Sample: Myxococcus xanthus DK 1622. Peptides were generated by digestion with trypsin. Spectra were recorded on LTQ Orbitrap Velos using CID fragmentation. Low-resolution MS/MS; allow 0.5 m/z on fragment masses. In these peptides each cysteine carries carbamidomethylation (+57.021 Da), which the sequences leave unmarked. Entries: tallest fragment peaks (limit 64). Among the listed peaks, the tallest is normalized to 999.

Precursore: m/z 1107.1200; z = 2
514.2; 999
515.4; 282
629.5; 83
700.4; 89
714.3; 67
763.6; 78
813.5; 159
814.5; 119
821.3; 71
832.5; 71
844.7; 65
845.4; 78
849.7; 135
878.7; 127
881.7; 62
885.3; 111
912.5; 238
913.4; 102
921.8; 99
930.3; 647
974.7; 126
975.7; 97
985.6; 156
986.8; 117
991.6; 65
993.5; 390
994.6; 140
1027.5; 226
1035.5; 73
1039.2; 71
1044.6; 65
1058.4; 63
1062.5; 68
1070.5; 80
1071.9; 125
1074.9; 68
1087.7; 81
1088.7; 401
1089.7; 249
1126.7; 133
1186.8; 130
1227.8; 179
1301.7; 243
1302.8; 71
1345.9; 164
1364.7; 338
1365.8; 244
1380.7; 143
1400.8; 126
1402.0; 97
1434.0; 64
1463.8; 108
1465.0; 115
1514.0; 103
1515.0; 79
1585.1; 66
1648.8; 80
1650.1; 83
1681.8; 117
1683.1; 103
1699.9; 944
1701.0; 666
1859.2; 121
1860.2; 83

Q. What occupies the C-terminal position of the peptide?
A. Arginine, i.e. R.

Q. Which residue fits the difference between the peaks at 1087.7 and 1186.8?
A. Observed difference: 99.1. Matching residue: valine (V). Residue mass: 99.1.

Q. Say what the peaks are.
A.
514.2: y4
629.5: y5
700.4: y6
813.5: y7
912.5: y8
1027.5: y9
1126.7: y10
1364.7: y12
1463.8: y13
1648.8: y15
881.7: y16²⁺
1859.2: y17
930.3: y17²⁺
849.7: b8
1087.7: b10
1186.8: b11
1301.7: b12
1400.8: b13
1514.0: b14
1585.1: b15
1699.9: b16
832.5: b8-NH3
1070.5: b10-NH3
1681.8: b16-H2O
515.4: y4 iso1
913.4: y8 iso1
1302.8: b12 iso1
1365.8: y12 iso1
1402.0: b13 iso1
1515.0: b14 iso1
1701.0: b16 iso1
1860.2: y17 iso1

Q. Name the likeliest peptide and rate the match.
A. LLQPLGQVHTVDVLADPEIR (prob. 0.99)

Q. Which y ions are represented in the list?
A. y4, y5, y6, y7, y8, y9, y10, y12, y13, y15, y16 and y17.

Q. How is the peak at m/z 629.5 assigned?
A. m/z 629.5, ion y5, the last 5 residues (DPEIR), charge 1+.

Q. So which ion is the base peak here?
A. m/z 514.2 is labelled y4, which refers to the last 4 residues (PEIR), charge 1+.